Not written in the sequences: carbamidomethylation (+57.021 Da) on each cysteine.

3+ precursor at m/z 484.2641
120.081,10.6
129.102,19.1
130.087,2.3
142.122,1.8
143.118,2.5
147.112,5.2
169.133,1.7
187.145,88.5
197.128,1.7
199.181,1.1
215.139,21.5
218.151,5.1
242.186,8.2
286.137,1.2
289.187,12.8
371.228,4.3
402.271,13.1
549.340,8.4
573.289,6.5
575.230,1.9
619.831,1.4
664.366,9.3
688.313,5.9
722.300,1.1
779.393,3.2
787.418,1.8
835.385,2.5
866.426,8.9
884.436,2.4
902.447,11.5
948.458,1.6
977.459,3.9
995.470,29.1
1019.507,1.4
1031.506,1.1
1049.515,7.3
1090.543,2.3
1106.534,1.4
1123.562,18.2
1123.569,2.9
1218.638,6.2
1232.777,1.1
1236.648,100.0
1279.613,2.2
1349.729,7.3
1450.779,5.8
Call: TIIKESDDFIAAK (0.99)
Bond coverage: 12 of 12
Order not fixed by the main ion series: none
Assigned peaks:
120.081,10.6 imm F
129.102,19.1 y1-18
130.087,2.3 y1-17
142.122,1.8 ?
143.118,2.5 ?
147.112,5.2 y1
169.133,1.7 ?
187.145,88.5 a2
197.128,1.7 b2-18
199.181,1.1 ?
215.139,21.5 b2
218.151,5.1 y2
242.186,8.2 IK internal
286.137,1.2 ?
289.187,12.8 y3
371.228,4.3 IKE internal
402.271,13.1 y4
549.340,8.4 y5
573.289,6.5 b10-17(2+)
575.230,1.9 ?
619.831,1.4 ?
664.366,9.3 y6
688.313,5.9 ?
722.300,1.1 ?
779.393,3.2 y7
787.418,1.8 b7
835.385,2.5 ?
866.426,8.9 y8
884.436,2.4 b8-18
902.447,11.5 b8
948.458,1.6 ?
977.459,3.9 y9-18
995.470,29.1 y9
1019.507,1.4 ?
1031.506,1.1 b9-18
1049.515,7.3 b9
1090.543,2.3 ?
1106.534,1.4 y10-17
1123.562,18.2 y10
1123.569,2.9 ?
1218.638,6.2 y11-18
1232.777,1.1 ?
1236.648,100.0 y11
1279.613,2.2 ?
1349.729,7.3 y12
1450.779,5.8 precursor

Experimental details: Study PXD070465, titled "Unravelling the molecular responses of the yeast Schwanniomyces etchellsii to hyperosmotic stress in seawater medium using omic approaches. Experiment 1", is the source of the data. Conditions of this sample: organism: Schwanniomyces etchellsii; strain: CECT 11406; material: yeast cells. The proteins underwent trypsin digestion. Acquisition was done on TripleTOF 6600+.